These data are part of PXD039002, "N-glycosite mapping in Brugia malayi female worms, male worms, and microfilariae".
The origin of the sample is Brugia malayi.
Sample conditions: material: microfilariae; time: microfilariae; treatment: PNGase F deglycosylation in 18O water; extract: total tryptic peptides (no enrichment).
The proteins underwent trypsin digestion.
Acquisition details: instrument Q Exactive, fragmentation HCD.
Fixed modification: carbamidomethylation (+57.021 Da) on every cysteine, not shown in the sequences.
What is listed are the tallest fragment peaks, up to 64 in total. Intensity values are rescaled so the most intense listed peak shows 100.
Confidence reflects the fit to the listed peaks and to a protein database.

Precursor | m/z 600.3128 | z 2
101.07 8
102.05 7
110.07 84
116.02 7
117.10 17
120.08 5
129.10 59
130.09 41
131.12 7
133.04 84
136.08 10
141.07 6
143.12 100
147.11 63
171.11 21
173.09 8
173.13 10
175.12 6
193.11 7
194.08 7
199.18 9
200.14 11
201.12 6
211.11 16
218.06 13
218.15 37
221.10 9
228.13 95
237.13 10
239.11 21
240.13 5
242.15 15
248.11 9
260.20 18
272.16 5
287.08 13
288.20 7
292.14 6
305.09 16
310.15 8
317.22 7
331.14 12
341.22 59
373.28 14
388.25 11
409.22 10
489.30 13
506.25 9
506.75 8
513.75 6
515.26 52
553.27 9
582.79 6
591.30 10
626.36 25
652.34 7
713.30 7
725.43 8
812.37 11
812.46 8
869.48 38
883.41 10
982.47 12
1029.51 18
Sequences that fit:
- GLCGSVHTAVAK | high
Molecular formula: C50H86N16O16S | Monoisotopic mass: 1198.6128 Da | Precursor error: -1.5 ppm | Share of listed intensity explained: 71% | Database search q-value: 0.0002 | Source protein: ATP synthase subunit gamma (Bm13860, A0A1I9GD19) | Residues: 113-124 | Taxon: Brugia malayi | Neutral mass: 1198.611 Da | Order taken from the database: G1-L2
Explained peaks: 110.07 -> immonium H, 129.10 -> y1-H2O, 130.09 -> y1-NH3, 133.04 -> immonium C(cam), 143.12 -> a2, 147.11 -> y1, 171.11 -> b2, 173.09 -> internal TA, 200.14 -> y2-H2O, 201.12 -> y2-NH3, 218.06 -> internal CG, 218.15 -> y2, 221.10 -> internal HT-H2O, 237.13 -> internal VH, 239.11 -> internal HT, 242.15 -> internal AVA, 272.16 -> internal TAV, 287.08 -> internal CGS-H2O, 292.14 -> internal HTA-H2O, 305.09 -> internal CGS, 310.15 -> internal HTA, 317.22 -> y3, 331.14 -> b3, 388.25 -> y4, 409.22 -> internal VHTA, 489.30 -> y5, 506.25 -> y10-H2O 2+, 506.75 -> y10-NH3 2+, 515.26 -> y10 2+, 591.30 -> p-H2O 2+, 626.36 -> y6, 725.43 -> y7, 812.37 -> b8, 812.46 -> y8, 869.48 -> y9, 883.41 -> b9, 982.47 -> b10, 1029.51 -> y10